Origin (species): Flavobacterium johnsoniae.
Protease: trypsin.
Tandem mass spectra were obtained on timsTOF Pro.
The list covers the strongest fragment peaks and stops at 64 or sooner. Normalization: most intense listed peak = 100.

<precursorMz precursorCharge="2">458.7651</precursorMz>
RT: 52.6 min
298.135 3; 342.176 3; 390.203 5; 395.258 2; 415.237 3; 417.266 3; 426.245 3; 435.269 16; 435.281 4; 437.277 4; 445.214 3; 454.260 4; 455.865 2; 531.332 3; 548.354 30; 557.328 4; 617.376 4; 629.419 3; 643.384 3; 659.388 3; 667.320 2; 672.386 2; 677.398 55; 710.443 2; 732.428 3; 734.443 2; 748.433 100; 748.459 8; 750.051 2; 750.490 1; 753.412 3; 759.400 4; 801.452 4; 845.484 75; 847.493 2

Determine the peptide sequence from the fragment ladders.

With a charge of 2+, the precursor at m/z 458.7651 amounts to 915.516 Da as a neutral molecule.

y ions, from the C-terminus, starting at water plus a proton (19.018):
y(n) 435.269: +416.251 = unidentified residues
y(n) 548.354: +113.085 = L/I
y(n) 677.398: +129.044 = E
y(n) 748.433: +71.035 = A
y(n) 845.484: +97.051 = P
From: last y ion; to: whole peptide (MH+); difference: 71.04 = A

Result: APAEL<gap 416.251>, incomplete where a mass is shown. Each L may be isoleucine.

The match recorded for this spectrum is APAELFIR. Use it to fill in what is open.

416.251: FIR, 416.254 by calculation
Peptide mass: 915.518 Da (calculated).

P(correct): 0.99
Annotated peaks: 435.269 [y3] | 548.354 [y4] | 677.398 [y5] | 748.433 [y6] | 845.484 [y7] | 531.332 [y4-NH3] | 659.388 [y5-H2O] | 390.203 [ELF internal]